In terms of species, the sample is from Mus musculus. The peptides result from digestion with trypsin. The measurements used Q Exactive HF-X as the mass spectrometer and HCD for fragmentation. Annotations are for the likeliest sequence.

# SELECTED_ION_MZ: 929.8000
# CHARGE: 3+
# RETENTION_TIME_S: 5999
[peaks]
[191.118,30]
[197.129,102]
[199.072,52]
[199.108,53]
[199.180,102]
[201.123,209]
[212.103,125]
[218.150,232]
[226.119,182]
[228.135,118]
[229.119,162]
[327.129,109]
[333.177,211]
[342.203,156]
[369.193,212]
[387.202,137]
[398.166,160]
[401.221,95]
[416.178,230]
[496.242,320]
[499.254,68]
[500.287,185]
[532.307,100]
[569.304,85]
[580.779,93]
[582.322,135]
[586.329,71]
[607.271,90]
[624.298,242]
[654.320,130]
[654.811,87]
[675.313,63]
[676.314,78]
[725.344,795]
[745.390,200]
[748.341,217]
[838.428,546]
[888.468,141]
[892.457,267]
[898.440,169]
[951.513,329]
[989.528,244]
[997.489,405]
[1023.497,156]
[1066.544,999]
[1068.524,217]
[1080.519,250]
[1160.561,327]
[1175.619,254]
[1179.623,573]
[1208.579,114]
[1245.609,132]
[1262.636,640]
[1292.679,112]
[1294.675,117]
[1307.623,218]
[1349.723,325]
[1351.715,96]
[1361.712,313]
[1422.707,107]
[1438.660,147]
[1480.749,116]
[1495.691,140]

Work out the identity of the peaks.
y2 218.150, y3 333.177, y4 496.242, y5 624.298, y6 725.344, y7 838.428, y8 951.513, y9 1066.544, y10 1179.623, y12 1349.723, y13 1480.749, b5 416.178, b9 898.440, b10 997.489, b10^2 499.254, b11 1160.561, b11^2 580.779, b12 1307.623, b12^2 654.320, b13 1438.660, b14 1495.691, b14^2 748.341, y2-NH3 201.123, y5-NH3 607.271, b4-H2O 327.129, b5-H2O 398.166, b19-NH3^2 1023.497, internal PQ 226.119, internal EV 229.119, internal LID 342.203, internal PQKEV 582.322, internal PQKEVY 745.390

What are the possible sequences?
1. SAEGAPQKEVYFMGLIDILTQYDAK, 0.99

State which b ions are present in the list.
b5, b9, b10, b11, b12, b13 and b14.

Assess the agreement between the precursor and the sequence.
theoretical_mz=929.8018; error=-2.0 ppm.

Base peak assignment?
The peak at m/z 1066.544 belongs to y9, i.e. the last 9 residues (DILTQYDAK), charge 1+.